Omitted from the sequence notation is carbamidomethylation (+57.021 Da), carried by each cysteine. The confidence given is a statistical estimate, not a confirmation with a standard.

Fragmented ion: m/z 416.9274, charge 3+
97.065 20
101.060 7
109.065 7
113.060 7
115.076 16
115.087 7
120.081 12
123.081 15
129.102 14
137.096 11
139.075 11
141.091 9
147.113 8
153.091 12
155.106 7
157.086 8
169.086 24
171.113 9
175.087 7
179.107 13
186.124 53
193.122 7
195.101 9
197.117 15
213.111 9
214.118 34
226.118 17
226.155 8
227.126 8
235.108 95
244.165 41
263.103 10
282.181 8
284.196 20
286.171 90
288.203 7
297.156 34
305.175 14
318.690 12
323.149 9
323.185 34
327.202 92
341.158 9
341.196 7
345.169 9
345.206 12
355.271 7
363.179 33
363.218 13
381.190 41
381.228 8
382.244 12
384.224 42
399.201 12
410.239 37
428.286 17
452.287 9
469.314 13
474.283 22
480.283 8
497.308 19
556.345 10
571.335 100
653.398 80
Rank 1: NVLGLVPQALPK (confidence 0.99)
Monoisotopic mass: 1247.7602 Da; Mass error: +0.2 ppm; Bonds covered: 9 of 11; Observed mass: 1247.760 Da; Residues the ladder does not order: N1-V2, A9-L10
Annotation:
y1-18: 129.102
y1: 147.113
a2: 186.124
b2: 214.118
y2-18: 226.155
y2: 244.165
ALP internal: 282.181
LGL internal: 284.196
PQA internal: 297.156
y6-17(2+): 318.690
b3: 327.202
b4: 384.224
PQAL internal: 410.239
y4: 428.286
a5: 469.314
b5-17: 480.283
b5: 497.308
y5: 556.345
y6: 653.398

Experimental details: Origin (species): Homo sapiens. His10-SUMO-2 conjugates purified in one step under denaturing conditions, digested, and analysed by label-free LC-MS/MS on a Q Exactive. For digestion, trypsin was used. Spectra were acquired by HCD fragmentation.